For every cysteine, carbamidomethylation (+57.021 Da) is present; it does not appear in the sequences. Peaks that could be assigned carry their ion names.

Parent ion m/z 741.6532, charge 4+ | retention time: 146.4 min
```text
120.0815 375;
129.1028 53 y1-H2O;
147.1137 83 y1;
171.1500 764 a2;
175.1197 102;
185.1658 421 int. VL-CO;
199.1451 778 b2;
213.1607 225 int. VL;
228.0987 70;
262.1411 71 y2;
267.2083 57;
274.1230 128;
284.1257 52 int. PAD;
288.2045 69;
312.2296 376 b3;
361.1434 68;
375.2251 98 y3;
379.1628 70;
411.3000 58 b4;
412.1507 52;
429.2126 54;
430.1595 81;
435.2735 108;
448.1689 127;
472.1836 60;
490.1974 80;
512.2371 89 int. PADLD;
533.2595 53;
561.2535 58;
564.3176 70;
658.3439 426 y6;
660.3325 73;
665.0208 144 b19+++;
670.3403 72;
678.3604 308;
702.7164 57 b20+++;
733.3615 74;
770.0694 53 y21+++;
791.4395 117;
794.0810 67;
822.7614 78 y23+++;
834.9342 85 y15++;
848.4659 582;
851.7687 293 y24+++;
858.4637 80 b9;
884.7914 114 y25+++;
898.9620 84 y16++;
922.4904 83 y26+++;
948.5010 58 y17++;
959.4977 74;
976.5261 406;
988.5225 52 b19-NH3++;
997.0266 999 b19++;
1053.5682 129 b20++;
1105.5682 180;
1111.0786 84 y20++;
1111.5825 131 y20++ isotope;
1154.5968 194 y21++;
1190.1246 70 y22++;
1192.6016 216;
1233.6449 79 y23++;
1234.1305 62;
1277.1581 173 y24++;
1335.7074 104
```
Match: VVLVSSASDIPVQSHRTSEISIPADLDK
Confidence: very high
Lower-ranked matches: none found
Elemental formula: C128H215N35O45
Calculated monoisotopic mass: 2962.5611 Da
Intensity explained: 62%
Organism: Homo sapiens
Observed mass: 2962.584 Da
Order not fixed by the main ion series: I10-P11, S14-E19, S21-I22, P23-D25

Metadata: The material is from Homo sapiens. Sample details: method: Q Exactive, LC-MS/MS. Proteins were subjected to digestion with trypsin. Tandem mass spectra were obtained by HCD.